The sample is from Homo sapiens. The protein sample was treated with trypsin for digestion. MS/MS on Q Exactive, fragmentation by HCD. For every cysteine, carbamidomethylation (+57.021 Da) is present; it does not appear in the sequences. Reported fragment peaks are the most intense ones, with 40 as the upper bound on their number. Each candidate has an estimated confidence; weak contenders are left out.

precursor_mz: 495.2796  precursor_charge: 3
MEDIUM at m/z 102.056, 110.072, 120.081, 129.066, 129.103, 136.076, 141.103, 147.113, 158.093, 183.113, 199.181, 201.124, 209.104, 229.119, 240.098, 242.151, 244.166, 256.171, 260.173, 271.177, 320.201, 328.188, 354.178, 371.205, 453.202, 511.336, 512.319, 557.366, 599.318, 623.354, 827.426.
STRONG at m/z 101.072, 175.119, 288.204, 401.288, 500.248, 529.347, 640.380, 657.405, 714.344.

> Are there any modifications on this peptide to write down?
Yes. Mods: a diglycine remnant of ubiquitin on K1.

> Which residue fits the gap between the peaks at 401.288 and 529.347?
The distance between the peaks is 128.059, which fits the residue mass of glutamine (Q), 128.059.

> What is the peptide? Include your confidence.
K[+114.0429]QEVDLQQLIR
Est. probability: 0.99

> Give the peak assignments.
y1 at 175.12, y2 at 288.20, y3 at 401.29, y4 at 529.35, y5 at 657.41, b2 at 371.21, b3 at 500.25, b4 at 599.32, b5 at 714.34, b6 at 827.43, y1-NH3 at 158.09, y2-NH3 at 271.18, y4-H2O at 511.34, y4-NH3 at 512.32, y5-NH3 at 640.38, b2-NH3 at 354.18, internal EV-CO at 201.12, internal EV at 229.12, internal LQ at 242.15, internal VDL at 328.19, imm(Q) at 101.07, imm(E) at 102.06